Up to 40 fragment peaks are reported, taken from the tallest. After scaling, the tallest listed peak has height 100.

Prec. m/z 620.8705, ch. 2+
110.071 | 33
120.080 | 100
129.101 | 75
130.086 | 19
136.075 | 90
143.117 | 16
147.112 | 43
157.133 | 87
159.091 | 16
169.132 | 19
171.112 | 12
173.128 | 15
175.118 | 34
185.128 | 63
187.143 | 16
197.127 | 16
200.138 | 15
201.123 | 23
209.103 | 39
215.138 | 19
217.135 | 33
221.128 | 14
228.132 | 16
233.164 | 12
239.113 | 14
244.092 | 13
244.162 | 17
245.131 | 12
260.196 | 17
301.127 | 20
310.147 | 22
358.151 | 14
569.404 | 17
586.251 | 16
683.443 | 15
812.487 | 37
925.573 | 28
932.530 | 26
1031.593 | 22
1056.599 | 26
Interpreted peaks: a_2 at 157.133 | y_1-H2O at 129.101 | b_2 at 185.128 | y_1 at 147.112 | y_7 at 812.487 | y_8 at 925.573 | y_9 at 1056.599 | y_1-NH3 at 130.086 | y_2 at 260.196 | y_5 at 569.404 | y_6 at 683.443
Candidate sequences:
1) ALMLENPVIIK [99%]
Modifications: none; Molecular formula: C57H101N13O15S; Bond coverage: 7 of 10; Precursor neutral mass: 1239.726 Da

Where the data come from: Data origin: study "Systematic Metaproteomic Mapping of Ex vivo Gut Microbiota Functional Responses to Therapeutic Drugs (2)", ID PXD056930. Sample conditions: organism: human gut metagenome; material: feces (ex vivo cultured gut microbiota). Enzyme used for proteolysis: trypsin. The peptide ions were fragmented by HCD; the mass spectrometer was Orbitrap Exploris 480.